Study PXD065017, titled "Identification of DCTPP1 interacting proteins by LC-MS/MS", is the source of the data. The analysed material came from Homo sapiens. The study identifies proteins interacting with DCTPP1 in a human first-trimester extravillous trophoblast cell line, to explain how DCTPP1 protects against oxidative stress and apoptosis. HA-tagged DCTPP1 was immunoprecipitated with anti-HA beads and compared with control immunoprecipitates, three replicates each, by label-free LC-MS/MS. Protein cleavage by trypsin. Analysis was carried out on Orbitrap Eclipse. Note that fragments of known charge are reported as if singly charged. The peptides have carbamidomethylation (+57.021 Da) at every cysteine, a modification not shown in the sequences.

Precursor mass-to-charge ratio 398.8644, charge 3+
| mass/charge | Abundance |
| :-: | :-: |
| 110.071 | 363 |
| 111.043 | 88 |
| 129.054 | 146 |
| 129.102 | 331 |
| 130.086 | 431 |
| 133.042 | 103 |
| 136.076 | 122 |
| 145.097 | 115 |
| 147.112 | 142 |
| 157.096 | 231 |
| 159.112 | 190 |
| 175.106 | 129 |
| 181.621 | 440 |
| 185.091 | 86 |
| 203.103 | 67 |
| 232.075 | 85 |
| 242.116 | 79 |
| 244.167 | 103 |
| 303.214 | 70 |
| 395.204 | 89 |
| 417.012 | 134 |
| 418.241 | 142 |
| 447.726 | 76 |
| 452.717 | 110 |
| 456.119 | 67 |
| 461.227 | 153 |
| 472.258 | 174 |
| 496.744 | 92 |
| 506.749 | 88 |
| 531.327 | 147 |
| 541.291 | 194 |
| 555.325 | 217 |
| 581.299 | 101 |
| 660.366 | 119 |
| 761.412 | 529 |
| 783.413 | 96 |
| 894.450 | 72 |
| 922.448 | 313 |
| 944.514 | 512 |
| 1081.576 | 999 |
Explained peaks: {"y1 +K": 147.112, "y3 +RD": 418.241, "y4 +L": 531.327, "y5 +E": 660.366, "y6 +T": 761.412, "y7^2 +C": 461.227, "y8^2 +A": 496.744, "b2 +TT": 203.103, "y1-18": 129.102, "y1-17": 130.086, "y7-17^2": 452.717, "b2-18": 185.091, "a2": 175.106, "Imm-C(cam)": 133.042}
Peptide matches: {"TTACTELRDK": "99%"}
PTMs: only the fixed ones
Formula: C47H83N15O19S
Theoretical neutral mass: 1193.5710 Da
Precursor error: +0.3 ppm
Intensity explained: 33%
Cleavages seen: 7 of 9
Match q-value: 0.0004
Neutral mass: 1193.571 Da